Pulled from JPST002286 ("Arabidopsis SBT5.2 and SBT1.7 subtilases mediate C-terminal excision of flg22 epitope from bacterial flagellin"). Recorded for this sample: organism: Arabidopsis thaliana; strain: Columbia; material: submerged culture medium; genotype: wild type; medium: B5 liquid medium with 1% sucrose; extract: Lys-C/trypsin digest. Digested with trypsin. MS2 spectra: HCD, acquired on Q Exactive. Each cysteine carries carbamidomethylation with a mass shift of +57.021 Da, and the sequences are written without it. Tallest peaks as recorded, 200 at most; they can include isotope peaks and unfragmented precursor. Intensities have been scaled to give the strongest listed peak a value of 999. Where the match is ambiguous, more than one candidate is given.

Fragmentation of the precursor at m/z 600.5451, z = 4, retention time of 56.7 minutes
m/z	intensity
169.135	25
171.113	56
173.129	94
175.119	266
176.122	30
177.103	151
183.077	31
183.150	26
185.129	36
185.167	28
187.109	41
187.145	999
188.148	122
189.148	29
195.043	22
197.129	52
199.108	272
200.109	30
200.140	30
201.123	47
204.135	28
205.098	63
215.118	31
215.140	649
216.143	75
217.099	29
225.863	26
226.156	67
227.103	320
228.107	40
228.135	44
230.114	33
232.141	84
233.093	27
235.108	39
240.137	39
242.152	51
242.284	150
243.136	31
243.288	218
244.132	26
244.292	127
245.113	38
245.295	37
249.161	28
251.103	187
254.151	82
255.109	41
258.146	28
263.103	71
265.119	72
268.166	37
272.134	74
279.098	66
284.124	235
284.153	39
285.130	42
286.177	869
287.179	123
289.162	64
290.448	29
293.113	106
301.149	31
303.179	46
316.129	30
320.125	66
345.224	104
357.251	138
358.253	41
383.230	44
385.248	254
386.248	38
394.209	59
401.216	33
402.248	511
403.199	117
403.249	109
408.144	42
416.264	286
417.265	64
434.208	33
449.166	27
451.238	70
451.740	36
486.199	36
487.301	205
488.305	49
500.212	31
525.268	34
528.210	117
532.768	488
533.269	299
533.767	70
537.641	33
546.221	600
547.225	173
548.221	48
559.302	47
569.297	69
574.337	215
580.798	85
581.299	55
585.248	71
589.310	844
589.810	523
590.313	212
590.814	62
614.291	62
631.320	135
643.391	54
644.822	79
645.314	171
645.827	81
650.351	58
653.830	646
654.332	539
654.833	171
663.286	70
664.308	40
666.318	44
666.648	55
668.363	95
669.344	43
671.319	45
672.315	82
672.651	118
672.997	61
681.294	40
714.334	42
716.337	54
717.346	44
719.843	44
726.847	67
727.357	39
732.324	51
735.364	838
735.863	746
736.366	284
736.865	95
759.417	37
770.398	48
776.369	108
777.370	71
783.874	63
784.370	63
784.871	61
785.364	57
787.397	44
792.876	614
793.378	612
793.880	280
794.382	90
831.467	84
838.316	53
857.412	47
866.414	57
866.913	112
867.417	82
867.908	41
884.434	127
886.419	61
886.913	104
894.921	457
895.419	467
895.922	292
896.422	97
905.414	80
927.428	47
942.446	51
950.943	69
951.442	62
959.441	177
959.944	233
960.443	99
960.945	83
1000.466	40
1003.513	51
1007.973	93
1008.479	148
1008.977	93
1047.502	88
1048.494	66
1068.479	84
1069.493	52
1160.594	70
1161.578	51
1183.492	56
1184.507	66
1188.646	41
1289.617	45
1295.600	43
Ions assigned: y1 +R (175.119), y2 +N (289.162), y3 +I (402.248), y5 +ND (631.320), y6++ +R (394.209), y7++ +N (451.238), y8++ +Y (532.768), y9++ +L (589.310), y10++ +E (653.830), y11++ +Y (735.364), y12++ +D (792.876), y13++ +F (866.414), y14++ +G (894.921), y15++ +E (959.441), y16++ +P (1007.973), y16+++ (672.315), b2 +TI (215.140), b3 +A (286.177), b4 +V (385.248), b7 +PEG (668.363), y2-NH3 (272.134), y5-NH3 (614.291), y6-NH3 (770.398), y7-NH3 (884.434), y8-NH3 (1047.502), y9-NH3 (1160.594), y9-NH3++ (580.798), y10-NH3 (1289.617), y10-H2O++ (644.822), y10-NH3++ (645.314), y11-NH3++ (726.847), y12-H2O++ (783.874), y13-H2O++ (857.412), y14-NH3++ (886.419), b2-H2O (197.129), b3-H2O (268.166), b7-H2O (650.351), a2 (187.145), a4 (357.251), internal AV (171.113), internal GF-CO (177.103), internal IA (185.129), internal PE-CO (199.108), internal IN-CO (200.140), internal GF (205.098), internal PE (227.103), internal IN (228.135), internal FD-CO (235.108), internal EL (243.136), internal DY-CO (251.103), internal FD (263.103), internal YE-CO (265.119), internal DY (279.098), internal PEG (284.124), internal YE (293.113), internal GFD (320.125), internal DYE (408.144), internal EGFD (449.166), internal PEGFD (546.221), y1 isotope (176.122), a2 isotope (188.148), internal PE-CO isotope (200.109), b2 isotope (216.143), internal PE isotope (228.107), internal PEG isotope (285.130), b3 isotope (287.179), a4 isotope (358.253), b4 isotope (386.248), y3 isotope (403.249), y7++ isotope (451.740), y8++ isotope (533.269), y8++ 2nd isotope (533.767), internal PEGFD isotope (547.225), y9-NH3++ isotope (581.299), y9++ isotope (589.810), y9++ 2nd isotope (590.313), y9++ 3rd isotope (590.814), y10++ isotope (654.332), y10++ 2nd isotope (654.833), y16+++ isotope (672.651), y11++ isotope (735.863), y11++ 2nd isotope (736.366), y11++ 3rd isotope (736.865), y12-H2O++ isotope (784.370), y12-H2O++ 2nd isotope (784.871), y12++ isotope (793.378), y12++ 2nd isotope (793.880), y12++ 3rd isotope (794.382), y13++ isotope (866.913), y13++ 2nd isotope (867.417), y14-NH3++ isotope (886.913), y14++ isotope (895.419), y14++ 2nd isotope (895.922), y14++ 3rd isotope (896.422), y15++ isotope (959.944), y15++ 2nd isotope (960.443), y15++ 3rd isotope (960.945), y16++ isotope (1008.479), y16++ 2nd isotope (1008.977)
Shortlist: {"TIAVPEGFDYELYNRNDINR": "confident"}
Mods: none
Elemental formula: C106H159N29O35
Monoisotopic mass: 2398.1553 Da
Precursor mass error: -1.7 ppm
Explained intensity: 78%
Bond coverage: 17 of 19
Protein match: UDP-arabinopyranose mutase 1 (RGP1, Q9SRT9)
Residues: 58-77
Observed mass: 2398.151 Da